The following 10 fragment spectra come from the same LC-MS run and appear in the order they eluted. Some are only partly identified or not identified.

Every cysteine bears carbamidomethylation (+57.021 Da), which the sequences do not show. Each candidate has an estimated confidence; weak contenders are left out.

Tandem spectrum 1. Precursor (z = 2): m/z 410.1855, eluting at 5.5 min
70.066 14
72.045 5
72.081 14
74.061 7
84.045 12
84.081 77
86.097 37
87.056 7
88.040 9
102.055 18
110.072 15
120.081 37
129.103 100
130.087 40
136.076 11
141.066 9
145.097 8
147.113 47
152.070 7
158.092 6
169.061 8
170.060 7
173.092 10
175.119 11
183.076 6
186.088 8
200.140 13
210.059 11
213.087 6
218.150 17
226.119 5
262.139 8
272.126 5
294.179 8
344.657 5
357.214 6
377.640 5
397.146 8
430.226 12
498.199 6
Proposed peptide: unknown
Observed mass: 818.356 Da

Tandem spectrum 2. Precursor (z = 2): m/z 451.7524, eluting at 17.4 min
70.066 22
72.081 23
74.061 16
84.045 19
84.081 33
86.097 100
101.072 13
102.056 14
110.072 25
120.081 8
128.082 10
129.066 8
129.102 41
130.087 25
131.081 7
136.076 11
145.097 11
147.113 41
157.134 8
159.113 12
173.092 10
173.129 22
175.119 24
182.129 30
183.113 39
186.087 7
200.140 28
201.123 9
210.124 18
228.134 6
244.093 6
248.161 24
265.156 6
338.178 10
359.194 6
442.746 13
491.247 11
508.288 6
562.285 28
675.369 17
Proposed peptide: QVIANETK - 0.90
Elemental formula: C38H67N11O14
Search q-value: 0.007
Observed mass: 901.490 Da
Residues whose order the peaks leave open: Q1-V2, N5-E6
Matched peaks: imm V (72.081), imm T (74.061), imm E-H2O (84.045), imm K-NH3 (84.081), imm L/I (86.097), a(1) (101.072), imm E (102.056), y(1)-H2O (129.102), y(1)-NH3 (130.087), y(1) (147.113), internal AN (186.087), a(2) (200.140), b(2)-H2O (210.124), b(2) (228.134), internal NE (244.093), y(2) (248.161), y(3)-H2O (359.194), prec-H2O++ (442.746), y(4) (491.247), b(5)-H2O (508.288), y(5) (562.285), y(6) (675.369)

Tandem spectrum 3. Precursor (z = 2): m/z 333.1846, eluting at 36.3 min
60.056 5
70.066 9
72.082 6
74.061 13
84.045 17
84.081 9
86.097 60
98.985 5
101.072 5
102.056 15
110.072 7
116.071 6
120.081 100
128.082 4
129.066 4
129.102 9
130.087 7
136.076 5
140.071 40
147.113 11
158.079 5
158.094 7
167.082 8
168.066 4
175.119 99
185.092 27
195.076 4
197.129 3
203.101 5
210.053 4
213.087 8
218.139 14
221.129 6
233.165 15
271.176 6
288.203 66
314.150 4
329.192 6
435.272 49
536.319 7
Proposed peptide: unknown
Observed mass: 664.355 Da

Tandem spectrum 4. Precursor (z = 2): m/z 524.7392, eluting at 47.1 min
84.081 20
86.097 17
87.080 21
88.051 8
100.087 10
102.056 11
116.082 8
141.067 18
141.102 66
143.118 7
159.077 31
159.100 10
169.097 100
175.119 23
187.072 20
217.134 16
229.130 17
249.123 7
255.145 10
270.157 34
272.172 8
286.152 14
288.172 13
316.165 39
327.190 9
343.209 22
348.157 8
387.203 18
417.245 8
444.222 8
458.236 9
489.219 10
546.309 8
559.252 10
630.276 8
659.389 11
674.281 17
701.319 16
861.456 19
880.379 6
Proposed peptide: no confident match
Observed mass: 1047.464 Da

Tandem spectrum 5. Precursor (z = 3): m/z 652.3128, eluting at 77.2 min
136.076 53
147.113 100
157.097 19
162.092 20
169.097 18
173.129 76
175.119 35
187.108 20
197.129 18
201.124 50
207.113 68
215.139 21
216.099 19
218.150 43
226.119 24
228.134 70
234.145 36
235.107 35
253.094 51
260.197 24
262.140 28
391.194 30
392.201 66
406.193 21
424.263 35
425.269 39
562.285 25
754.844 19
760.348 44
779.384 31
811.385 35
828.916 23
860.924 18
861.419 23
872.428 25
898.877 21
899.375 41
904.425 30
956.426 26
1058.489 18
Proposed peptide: unknown
Observed mass: 1953.917 Da

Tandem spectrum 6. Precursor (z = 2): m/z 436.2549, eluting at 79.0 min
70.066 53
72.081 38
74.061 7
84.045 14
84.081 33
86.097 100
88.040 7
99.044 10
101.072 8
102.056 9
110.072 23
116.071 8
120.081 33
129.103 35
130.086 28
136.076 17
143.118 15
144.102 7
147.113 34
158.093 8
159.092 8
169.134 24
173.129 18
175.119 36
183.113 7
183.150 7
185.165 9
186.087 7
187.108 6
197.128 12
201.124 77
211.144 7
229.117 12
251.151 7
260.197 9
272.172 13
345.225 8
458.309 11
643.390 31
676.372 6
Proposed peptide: not identified
Observed mass: 870.495 Da

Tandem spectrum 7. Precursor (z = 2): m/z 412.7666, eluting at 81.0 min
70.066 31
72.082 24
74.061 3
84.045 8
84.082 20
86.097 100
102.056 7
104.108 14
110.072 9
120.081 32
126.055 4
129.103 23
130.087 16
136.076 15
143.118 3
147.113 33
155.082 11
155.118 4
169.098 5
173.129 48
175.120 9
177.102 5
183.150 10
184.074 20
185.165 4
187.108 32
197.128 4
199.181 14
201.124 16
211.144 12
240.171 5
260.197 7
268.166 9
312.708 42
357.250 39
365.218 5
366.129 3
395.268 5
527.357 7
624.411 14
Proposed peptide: LSPGIPLK - 0.80
Observed mass: 823.519 Da
Matched peaks: imm P (70.066), imm K-NH3 (84.082), imm L/I (86.097), y(1)-H2O (129.103), y(1)-NH3 (130.087), y(1) (147.113), internal PG (155.082), a(2) (173.129), internal IP-CO (183.150), b(2) (201.124), internal IP (211.144), y(2) (260.197), internal PGI (268.166), y(6)++ (312.708), y(3) (357.250), internal PGIP (365.218), y(5) (527.357), y(6) (624.411)

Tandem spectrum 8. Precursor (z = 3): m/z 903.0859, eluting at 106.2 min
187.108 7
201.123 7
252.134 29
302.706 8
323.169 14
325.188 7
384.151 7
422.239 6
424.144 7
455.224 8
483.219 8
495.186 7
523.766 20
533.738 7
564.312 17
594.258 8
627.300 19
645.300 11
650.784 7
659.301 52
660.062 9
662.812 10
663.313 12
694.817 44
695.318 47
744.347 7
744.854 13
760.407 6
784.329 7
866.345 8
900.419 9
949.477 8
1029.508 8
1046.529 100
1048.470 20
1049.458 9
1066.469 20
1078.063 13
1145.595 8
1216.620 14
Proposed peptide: not identified
Observed mass: 2706.236 Da

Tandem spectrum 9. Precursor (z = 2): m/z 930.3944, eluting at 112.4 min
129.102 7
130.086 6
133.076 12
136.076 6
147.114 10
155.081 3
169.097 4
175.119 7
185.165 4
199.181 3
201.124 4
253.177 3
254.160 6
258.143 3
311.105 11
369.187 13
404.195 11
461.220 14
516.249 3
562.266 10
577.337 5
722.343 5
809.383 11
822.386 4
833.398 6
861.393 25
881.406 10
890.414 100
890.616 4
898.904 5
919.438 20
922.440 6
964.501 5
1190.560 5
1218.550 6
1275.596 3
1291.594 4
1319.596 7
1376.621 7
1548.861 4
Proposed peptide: unknown
Observed mass: 1858.774 Da

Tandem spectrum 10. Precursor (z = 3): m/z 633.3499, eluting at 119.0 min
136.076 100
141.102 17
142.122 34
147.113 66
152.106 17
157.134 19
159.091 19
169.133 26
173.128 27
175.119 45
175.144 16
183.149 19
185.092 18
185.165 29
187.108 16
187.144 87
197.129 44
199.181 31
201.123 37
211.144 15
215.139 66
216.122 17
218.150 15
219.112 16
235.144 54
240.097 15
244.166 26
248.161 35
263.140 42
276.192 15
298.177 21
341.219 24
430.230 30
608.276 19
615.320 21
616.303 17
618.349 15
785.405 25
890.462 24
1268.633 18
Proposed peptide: not identified
Observed mass: 1897.028 Da

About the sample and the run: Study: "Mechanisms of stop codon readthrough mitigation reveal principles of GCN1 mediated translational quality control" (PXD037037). The study covers Caenorhabditis elegans and Homo sapiens. The peptides result from digestion with trypsin. Mass spectrometer Q Exactive HF, fragmentation HCD.